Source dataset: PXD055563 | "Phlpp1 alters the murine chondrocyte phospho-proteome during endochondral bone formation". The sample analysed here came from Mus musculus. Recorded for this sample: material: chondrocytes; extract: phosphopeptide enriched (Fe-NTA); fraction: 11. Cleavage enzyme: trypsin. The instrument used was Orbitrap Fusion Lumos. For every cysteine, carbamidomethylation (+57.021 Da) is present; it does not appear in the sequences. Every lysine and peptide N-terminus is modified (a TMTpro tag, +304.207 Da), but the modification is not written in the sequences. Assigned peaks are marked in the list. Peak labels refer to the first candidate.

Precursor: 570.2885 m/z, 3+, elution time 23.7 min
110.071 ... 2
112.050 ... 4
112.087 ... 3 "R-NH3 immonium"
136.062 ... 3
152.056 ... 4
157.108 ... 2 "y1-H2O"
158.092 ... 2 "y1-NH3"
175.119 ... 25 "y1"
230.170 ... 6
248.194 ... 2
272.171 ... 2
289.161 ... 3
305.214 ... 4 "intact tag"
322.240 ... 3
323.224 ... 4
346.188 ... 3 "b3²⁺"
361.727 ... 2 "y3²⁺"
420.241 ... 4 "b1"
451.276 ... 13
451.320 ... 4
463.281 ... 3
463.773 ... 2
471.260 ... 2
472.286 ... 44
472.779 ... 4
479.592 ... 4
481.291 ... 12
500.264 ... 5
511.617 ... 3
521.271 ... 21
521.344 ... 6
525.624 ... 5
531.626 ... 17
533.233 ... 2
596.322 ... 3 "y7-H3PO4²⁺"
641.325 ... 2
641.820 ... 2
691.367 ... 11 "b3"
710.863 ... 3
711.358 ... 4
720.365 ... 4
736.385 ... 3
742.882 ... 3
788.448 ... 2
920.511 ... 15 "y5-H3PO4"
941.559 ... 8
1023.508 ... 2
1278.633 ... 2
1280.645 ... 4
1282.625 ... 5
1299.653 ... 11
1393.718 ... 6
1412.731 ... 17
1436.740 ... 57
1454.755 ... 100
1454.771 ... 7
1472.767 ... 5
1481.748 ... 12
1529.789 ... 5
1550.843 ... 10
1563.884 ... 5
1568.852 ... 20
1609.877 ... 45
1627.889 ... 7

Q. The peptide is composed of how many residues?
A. It has 8 residues.

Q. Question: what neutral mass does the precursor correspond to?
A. By the relation M = (m/z − 1.00728) × 3, M is 1707.844 Da.

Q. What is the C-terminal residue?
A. R, arginine.

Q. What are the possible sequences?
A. DRDS[+79.9663]EKDR
Estimated confidence: 0.95
Lower-ranked matches: none in contention

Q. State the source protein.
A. Pre-mRNA-processing factor 40 homolog A (Prpf40a, Q9R1C7), residues 896 to 903.

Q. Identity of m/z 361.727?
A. m/z 361.727 is identified as y3²⁺, representing the last 3 residues (KDR), charge 2+.

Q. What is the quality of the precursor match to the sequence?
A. The m/z calculates to 570.2886, so the error is -0.1 ppm.

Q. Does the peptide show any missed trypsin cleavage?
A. The missed-cleavage count is 2, with no cut after R2 and K6.